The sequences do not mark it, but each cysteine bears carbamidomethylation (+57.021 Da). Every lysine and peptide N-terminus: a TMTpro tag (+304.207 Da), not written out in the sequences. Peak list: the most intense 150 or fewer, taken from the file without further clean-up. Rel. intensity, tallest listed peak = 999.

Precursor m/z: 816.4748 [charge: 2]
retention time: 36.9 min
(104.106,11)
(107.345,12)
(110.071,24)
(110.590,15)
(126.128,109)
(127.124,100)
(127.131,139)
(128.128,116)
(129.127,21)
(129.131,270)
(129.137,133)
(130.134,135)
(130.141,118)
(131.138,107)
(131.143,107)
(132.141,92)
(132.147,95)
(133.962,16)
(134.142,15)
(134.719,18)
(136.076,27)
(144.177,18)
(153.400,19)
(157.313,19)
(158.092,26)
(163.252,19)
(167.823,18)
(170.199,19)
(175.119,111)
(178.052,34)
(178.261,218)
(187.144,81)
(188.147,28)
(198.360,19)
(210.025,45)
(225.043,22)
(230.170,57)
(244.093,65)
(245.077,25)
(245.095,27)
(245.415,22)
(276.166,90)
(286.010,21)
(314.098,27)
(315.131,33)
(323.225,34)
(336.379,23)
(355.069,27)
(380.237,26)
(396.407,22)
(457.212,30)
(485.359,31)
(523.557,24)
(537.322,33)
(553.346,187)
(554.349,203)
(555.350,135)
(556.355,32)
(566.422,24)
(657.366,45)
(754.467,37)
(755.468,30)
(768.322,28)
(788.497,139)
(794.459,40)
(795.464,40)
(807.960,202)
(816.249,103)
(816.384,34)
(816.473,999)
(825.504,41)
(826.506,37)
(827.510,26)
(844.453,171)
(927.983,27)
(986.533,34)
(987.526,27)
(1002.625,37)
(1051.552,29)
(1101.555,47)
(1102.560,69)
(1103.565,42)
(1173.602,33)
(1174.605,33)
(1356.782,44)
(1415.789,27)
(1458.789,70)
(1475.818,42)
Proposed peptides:
1. RLVDTLPQETR [0.90]
Formula: C64[13C]7H123N19[15N]2O22
Calculated mass: 1630.9327 Da
Error: +1.4 ppm
Share of listed intensity explained: 55%
Cleavages seen: 4 of 10
Peak identities:
* 816.473 = prec²⁺
* 129.131 = reporter ion
* 807.960 = prec-NH3²⁺
* 844.453 = y7
* 788.497 = b4
* 127.131 = reporter ion
* 130.134 = reporter ion
* 129.137 = reporter ion
* 130.141 = reporter ion
* 128.128 = reporter ion
* 175.119 = y1
* 126.128 = reporter ion
* 131.143 = reporter ion
* 131.138 = reporter ion
* 127.124 = reporter ion
* 132.147 = reporter ion
* 132.141 = reporter ion
* 276.166 = y2
* 1356.782 = b9
* 1002.625 = b6
* 158.092 = y1-NH3
* 129.127 = reporter ion
* 134.142 = reporter ion

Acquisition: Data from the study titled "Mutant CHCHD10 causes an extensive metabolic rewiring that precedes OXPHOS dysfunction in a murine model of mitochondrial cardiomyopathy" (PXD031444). Sample source (organism): Mus musculus. Conditions of this sample: material: heart. The digest was prepared with trypsin. Instrument used: Orbitrap Fusion Lumos. Fragmentation used: HCD.